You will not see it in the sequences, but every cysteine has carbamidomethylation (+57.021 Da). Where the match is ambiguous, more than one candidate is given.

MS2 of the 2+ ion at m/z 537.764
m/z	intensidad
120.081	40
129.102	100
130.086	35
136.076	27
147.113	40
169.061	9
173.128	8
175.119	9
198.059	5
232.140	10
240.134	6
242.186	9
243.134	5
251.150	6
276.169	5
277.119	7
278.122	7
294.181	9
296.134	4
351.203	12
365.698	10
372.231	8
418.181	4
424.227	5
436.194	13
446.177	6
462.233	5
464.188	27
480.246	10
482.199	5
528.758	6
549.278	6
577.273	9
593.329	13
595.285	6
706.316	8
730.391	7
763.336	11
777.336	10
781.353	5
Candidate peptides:
* EGGTHLEGFK - 0.99
Monoisotopic mass: 1073.5142 Da; Cleavages seen: 6 of 9; Organism: Treponema denticola
Peak labels:
y1+	147.113
y2+	294.181
y3+	351.203
y4+	480.246
y5+	593.329
y6+	730.391
y6++	365.698
b5+	482.199
b6+	595.285
b8+	781.353
y1-H2O+	129.102
y1-NH3+	130.086
y2-H2O+	276.169
y4-H2O+	462.233
b2-H2O+	169.061
b5-H2O+	464.188
b6-H2O+	577.273
b7-H2O+	706.316
b8-H2O+	763.336
precursor-H2O++	528.758
internal-LE	243.134
internal-HL	251.150
internal-GTH	296.134
immonium F	120.081

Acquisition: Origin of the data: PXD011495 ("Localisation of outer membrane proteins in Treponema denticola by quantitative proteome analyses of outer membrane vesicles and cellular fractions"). The sample material stems from Treponema denticola ATCC 35405. Digestion was done with trypsin. Measured on Q Exactive.